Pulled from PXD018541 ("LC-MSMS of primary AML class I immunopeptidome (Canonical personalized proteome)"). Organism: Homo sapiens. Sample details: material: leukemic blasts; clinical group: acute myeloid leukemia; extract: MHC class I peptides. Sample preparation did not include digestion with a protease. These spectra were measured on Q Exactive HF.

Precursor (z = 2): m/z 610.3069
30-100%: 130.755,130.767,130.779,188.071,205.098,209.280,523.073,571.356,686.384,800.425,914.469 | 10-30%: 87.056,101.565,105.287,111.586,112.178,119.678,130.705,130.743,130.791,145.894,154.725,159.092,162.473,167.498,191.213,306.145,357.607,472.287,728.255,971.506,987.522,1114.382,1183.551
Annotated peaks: y1 +W at 205.098, y2 +T at 306.145, b4 at 472.287, b5 +V at 571.356, b6 +D at 686.384, b7 +N at 800.425, b8 +N at 914.469, immonium N at 87.056, immonium W at 159.092
Suggested sequence: RTTLVDNNTW - 99%
Calculated monoisotopic mass: 1218.5993 Da
Precursor mass error: -0.0 ppm
Bonds covered: 6 of 9
Source protein: Dolichyl-diphosphooligosaccharide--protein glycosyltransferase subunit STT3B (STT3B, Q8TCJ2)
Taxon: Homo sapiens